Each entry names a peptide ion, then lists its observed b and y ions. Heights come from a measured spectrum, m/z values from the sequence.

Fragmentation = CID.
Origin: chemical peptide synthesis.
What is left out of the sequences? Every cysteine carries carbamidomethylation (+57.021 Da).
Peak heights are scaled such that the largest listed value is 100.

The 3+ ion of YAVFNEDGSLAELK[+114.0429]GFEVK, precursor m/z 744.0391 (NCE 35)
235.108 ... 19 <b2>; 246.181 ... 3 <y2>; 261.650 ... 5 <y4++>; 290.160 ... 2 <y5++>; 334.176 ... 13 <b3>; 375.224 ... 9 <y3>;
411.229 ... 4 <y6++>; 467.771 ... 6 <y7++>; 481.245 ... 5 <b4>; 522.292 ... 5 <y4>; 532.293 ... 4 <y8++>; 567.811 ... 9 <y9++>;
579.314 ... 35 <y5>; 595.287 ... 4 <b5>; 624.353 ... 2 <y10++>; 667.869 ... 6 <y11++>; 696.380 ... 10 <y12++>; 724.330 ... 5 <b6>;
753.894 ... 9 <y13++>; 818.415 ... 13 <y14++>; 821.452 ... 13 <y6>; 826.402 ... 6 <b14++>; 839.357 ... 4 <b7>; 854.912 ... 1 <b15++>;
875.436 ... 42 <y15++>; 896.378 ... 2 <b8>; 928.447 ... 14 <b16++>; 934.536 ... 11 <y7>; 948.971 ... 100 <y16++>; 983.411 ... 4 <b9>;
992.968 ... 2 <b17++>; 998.505 ... 68 <y17++>; 1034.023 ... 38 <y18++>; 1042.502 ... 7 <b18++>; 1063.578 ... 8 <y8>; 1096.495 ... 2 <b10>;
1134.615 ... 6 <y9>; 1167.532 ... 2 <b11>; 1247.699 ... 2 <y10>; 1296.574 ... 3 <b12>; 1391.753 ... 3 <y12>; 1409.658 ... 2 <b13>;
1651.796 ... 1 <b14>

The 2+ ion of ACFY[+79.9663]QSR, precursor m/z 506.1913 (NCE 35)
175.119 ... 1 <y1>; 232.075 ... 24 <b2>; 262.151 ... 4 <y2>; 379.143 ... 6 <b3>; 390.210 ... 12 <y3>; 470.673 ... 25 <y6++>;
622.173 ... 4 <b4>; 633.239 ... 27 <y4>; 750.232 ... 3 <b5>; 780.308 ... 100 <y5>; 837.264 ... 1 <b6>

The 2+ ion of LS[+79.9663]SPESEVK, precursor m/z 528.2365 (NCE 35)
246.181 ... 59 <y2>; 281.090 ... 45 <b2>; 296.153 ... 3 <y5++>; 344.679 ... 21 <y6++>; 368.122 ... 7 <b3>; 375.224 ... 3 <y3>;
388.195 ... 16 <y7++>; 462.256 ... 34 <y4>; 465.174 ... 5 <b4>; 471.694 ... 22 <y8++>; 591.298 ... 5 <y5>; 594.217 ... 9 <b5>;
681.249 ... 1 <b6>; 688.351 ... 100 <y6>; 775.383 ... 98 <y7>; 810.292 ... 5 <b7>; 909.360 ... 4 <b8>; 942.382 ... 15 <y8>

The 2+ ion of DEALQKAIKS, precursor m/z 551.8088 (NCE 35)
234.145 ... 17 <y2>; 245.077 ... 30 <b2>; 316.114 ... 37 <b3>; 347.229 ... 4 <y3>; 394.255 ... 4 <y7++>; 418.266 ... 9 <y4>;
429.198 ... 42 <b4>; 494.295 ... 26 <y9++>; 499.287 ... 5 <b9++>; 546.361 ... 3 <y5>; 557.257 ... 4 <b5>; 674.420 ... 20 <y6>;
685.352 ... 4 <b6>; 756.389 ... 21 <b7>; 787.504 ... 17 <y7>; 858.541 ... 13 <y8>; 869.473 ... 100 <b8>

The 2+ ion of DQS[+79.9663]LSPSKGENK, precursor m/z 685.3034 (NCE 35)
244.093 ... 6 <b2>; 261.156 ... 8 <y2>; 411.091 ... 3 <b3>; 423.719 ... 1 <y8++>; 447.220 ... 14 <y4>; 480.261 ... 4 <y9++>;
524.175 ... 2 <b4>; 555.229 ... 1 <b10++>; 563.761 ... 17 <y10++>; 575.315 ... 3 <y5>; 611.207 ... 12 <b5>; 612.251 ... 2 <b11++>;
627.790 ... 100 <y11++>; 662.347 ... 5 <y6>; 708.260 ... 1 <b6>; 759.400 ... 38 <y7>; 795.292 ... 1 <b7>; 846.432 ... 36 <y8>;
923.387 ... 4 <b8>; 959.516 ... 18 <y9>; 980.408 ... 1 <b9>; 1109.451 ... 9 <b10>; 1126.514 ... 4 <y10>; 1223.494 ... 3 <b11>

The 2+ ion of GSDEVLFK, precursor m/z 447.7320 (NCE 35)
145.061 ... 15 <b2>; 147.113 ... 12 <y1>; 260.088 ... 5 <b3>; 294.181 ... 61 <y2>; 375.705 ... 12 <y6++>; 389.130 ... 10 <b4>;
407.265 ... 33 <y3>; 419.221 ... 11 <y7++>; 488.199 ... 16 <b5>; 506.334 ... 23 <y4>; 601.283 ... 39 <b6>; 635.376 ... 24 <y5>;
748.351 ... 32 <b7>; 750.403 ... 100 <y6>